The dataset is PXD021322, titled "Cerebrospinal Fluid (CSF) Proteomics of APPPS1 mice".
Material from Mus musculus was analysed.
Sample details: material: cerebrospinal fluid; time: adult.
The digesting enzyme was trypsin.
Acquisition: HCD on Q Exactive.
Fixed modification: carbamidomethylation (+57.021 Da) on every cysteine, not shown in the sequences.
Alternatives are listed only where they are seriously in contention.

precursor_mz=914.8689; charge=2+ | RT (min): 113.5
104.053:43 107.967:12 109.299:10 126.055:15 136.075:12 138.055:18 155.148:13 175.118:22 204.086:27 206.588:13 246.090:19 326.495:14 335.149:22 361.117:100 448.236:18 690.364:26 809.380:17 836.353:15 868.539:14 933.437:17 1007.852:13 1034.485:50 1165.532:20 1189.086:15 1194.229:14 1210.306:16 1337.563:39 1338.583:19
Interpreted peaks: 104.053 is immonium M; 175.118 is y1; 246.090 is b2; 335.149 is y2; 361.117 is b3; 448.236 is y3; 690.364 is y5; 933.437 is y7; 1034.485 is y8; 1165.532 is y9; 1337.563 is y11
Possible identities:
1) MNDMGDMTNEEILCR (prob. 99%)
Molecular formula: C70H117N21O28S4
Precursor mass error: -1.5 ppm
Intensity explained: 59%
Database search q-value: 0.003
From protein: Cathepsin S (Ctss, O70370)
Protein positions: 85-99
Taxon: Mus musculus
Residues whose order the peaks leave open: M1-N2, G5-D6, N9-E10, E11-I12